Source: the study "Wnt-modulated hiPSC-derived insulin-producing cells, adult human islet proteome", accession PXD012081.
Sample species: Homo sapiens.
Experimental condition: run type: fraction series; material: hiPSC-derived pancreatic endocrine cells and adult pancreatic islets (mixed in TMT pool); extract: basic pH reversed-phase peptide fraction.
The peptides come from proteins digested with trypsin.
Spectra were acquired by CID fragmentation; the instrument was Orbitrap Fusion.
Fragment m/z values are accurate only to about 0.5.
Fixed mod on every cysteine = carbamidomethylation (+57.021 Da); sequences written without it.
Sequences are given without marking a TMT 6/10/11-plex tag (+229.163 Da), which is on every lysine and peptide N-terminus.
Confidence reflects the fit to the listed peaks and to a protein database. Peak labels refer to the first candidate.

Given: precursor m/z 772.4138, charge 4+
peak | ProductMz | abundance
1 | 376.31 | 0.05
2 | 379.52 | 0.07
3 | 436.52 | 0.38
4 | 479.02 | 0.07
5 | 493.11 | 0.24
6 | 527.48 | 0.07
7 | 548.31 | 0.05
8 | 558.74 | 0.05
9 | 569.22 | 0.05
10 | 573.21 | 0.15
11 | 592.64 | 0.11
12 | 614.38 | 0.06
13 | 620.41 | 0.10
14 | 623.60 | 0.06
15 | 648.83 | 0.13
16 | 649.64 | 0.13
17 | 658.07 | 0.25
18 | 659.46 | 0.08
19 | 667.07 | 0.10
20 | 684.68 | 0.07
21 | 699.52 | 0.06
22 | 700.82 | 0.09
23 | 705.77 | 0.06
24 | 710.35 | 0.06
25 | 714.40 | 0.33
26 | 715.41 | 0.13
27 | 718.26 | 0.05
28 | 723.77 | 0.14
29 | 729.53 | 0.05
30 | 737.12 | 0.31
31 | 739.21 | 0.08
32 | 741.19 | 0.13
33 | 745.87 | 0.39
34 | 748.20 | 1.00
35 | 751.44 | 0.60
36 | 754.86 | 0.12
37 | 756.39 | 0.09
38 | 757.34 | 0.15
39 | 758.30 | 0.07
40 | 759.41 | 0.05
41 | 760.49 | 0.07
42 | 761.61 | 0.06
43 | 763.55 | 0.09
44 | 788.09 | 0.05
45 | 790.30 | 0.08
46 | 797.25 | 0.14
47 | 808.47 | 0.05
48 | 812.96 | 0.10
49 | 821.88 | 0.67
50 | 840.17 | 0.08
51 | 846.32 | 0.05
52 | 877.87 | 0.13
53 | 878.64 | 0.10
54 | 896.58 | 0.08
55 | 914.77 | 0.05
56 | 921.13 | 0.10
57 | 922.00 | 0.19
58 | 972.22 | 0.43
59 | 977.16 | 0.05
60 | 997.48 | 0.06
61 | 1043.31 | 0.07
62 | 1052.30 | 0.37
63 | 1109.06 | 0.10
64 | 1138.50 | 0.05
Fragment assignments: 760.49 = y4, 699.52 = y10^2+, 748.20 = y11^2+, 821.88 = y12^2+, 922.00 = y14^2+, 972.22 = y15^2+, 1052.30 = y16^2+, 1109.06 = y17^2+, 620.41 = b3, 757.34 = b4, 436.52 = b5^2+, 573.21 = b7^2+, 667.07 = b9^2+, 723.77 = b10^2+, 797.25 = b11^2+, 493.11 = b6^2+ or y11-H2O^3+, 648.83 = y9^2+ or y15^3+, 877.87 = y13^2+ or y20^3+, 758.30 = b4 iso1
Best hit: NLYHNLCTSLFPTIHGNDEVKR (confidence 0.99)
Mods: only the fixed ones | Molecular formula: C131[13C]8H218N36[15N]2O39S | Error: +2.8 ppm | Source protein: DNA replication licensing factor MCM6 (MCM6, Q14566) | Observed mass: 3085.626 Da